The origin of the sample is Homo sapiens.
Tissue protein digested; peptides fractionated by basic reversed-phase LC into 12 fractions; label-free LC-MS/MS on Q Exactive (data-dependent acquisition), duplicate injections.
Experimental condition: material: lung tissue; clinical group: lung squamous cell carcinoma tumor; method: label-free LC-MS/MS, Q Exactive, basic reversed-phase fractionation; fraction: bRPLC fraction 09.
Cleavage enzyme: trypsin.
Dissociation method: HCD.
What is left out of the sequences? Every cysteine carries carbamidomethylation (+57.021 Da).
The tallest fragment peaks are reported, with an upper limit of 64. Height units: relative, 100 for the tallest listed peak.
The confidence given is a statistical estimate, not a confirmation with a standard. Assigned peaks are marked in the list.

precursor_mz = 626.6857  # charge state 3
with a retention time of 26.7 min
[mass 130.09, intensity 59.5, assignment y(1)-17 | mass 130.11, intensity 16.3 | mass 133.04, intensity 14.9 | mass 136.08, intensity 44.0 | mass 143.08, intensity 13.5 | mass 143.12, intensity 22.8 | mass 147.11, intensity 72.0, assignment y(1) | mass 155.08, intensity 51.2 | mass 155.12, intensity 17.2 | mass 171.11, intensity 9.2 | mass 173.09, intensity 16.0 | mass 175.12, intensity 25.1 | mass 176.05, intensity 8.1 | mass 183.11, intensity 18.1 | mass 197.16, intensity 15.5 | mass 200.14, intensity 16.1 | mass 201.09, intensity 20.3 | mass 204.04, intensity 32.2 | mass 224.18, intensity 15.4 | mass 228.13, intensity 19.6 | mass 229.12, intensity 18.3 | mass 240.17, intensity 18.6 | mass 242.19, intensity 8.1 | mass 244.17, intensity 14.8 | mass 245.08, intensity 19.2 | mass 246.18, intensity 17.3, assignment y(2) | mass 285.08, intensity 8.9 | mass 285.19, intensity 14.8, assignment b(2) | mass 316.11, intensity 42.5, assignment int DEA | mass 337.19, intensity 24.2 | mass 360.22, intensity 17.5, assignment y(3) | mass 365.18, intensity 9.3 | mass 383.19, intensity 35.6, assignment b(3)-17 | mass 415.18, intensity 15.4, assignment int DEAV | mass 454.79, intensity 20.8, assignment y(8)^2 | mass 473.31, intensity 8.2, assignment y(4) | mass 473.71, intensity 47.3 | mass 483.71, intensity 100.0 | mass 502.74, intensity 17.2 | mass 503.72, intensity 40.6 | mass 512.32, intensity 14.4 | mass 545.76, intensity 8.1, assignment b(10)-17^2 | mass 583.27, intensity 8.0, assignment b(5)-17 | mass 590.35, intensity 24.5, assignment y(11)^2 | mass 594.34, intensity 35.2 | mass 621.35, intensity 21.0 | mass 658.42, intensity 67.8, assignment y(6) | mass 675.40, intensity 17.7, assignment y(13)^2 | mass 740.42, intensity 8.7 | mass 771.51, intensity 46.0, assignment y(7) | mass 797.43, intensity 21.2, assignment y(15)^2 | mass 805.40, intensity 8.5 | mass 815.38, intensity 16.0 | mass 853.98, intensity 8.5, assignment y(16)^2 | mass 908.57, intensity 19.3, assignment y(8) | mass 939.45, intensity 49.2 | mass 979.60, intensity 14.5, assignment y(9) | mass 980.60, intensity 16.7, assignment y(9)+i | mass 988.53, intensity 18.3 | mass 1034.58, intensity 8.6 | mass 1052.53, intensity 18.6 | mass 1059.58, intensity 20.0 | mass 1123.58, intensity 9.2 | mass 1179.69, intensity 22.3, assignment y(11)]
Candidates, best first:
1. [Carbamyl]-KLDEAVAEAHLGKLNVK: high
Modified residues: carbamylation on the N-terminus
Formula: C82H140N24O26
Calculated monoisotopic mass: 1877.0371 Da
Precursor mass error: -1.0 ppm
Share of listed intensity explained: 38%
From protein: Adenosylhomocysteinase (AHCY, P23526)
Measured neutral mass: 1877.035 Da
Stretches of unproven order: D3-E4, A5-V6, A7-E8, G12-K13